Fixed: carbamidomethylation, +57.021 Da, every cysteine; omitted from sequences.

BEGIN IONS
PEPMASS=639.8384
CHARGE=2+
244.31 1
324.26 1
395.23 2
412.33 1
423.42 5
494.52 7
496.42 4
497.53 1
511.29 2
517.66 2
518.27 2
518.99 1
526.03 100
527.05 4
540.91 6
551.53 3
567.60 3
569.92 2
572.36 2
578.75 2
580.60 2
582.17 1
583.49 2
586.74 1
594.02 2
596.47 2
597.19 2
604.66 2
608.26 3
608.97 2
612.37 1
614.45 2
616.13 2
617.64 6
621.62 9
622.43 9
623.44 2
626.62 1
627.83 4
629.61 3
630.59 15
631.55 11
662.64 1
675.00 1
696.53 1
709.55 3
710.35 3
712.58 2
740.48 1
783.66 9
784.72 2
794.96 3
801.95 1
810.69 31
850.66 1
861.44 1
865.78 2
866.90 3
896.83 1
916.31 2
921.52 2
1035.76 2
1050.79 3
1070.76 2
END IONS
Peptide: LDPGLAENGPAPK
Est. probability: 0.99
Modified residues: none
Calculated monoisotopic mass: 1277.6616 Da
Explained intensity: 54%
Bond coverage: 4 of 12
Residues whose order the peaks leave open: L1-D2, P3-L5, E7-N8, G9-K13
Fragment annotation:
mz,ion
496.42,b5
497.53,b5 13C
526.03,y11^2
567.60,b6
630.59,precursor-H2O^2
712.58,y7
783.66,y8
784.72,y8 13C
810.69,b8
1050.79,y11

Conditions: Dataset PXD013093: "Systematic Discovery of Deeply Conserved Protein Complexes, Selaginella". Source organism: Selaginella moellendorffii. The protease used was trypsin. Note that the instrument was Orbitrap Fusion Lumos. Fragment masses are of low resolution, good to about 0.5 m/z.